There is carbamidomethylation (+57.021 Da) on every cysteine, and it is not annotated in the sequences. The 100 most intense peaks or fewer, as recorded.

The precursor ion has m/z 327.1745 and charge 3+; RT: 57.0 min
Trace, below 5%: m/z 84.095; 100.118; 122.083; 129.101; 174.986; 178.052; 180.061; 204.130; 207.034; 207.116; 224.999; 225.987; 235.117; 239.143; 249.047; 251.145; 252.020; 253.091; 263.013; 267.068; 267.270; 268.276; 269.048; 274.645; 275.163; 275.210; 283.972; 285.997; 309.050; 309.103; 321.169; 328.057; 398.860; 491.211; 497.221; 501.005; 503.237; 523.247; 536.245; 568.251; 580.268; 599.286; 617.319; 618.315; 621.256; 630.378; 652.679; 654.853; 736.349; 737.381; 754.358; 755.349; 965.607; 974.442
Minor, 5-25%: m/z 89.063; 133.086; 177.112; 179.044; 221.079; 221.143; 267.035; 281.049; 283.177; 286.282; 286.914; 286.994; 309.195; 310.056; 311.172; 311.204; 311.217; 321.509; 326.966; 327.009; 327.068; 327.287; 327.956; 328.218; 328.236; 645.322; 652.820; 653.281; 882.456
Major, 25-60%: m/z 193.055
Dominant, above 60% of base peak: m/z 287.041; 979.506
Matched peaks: 275.210: y2+; 630.378: y5+; 882.456: y7+; 235.117: b2+; 497.221: b4+; 568.251: b5+; 321.169: prec-H2O+++
ID: PHDFAHKK, 55%

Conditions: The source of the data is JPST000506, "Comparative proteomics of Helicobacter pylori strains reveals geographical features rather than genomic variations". The digesting enzyme was trypsin.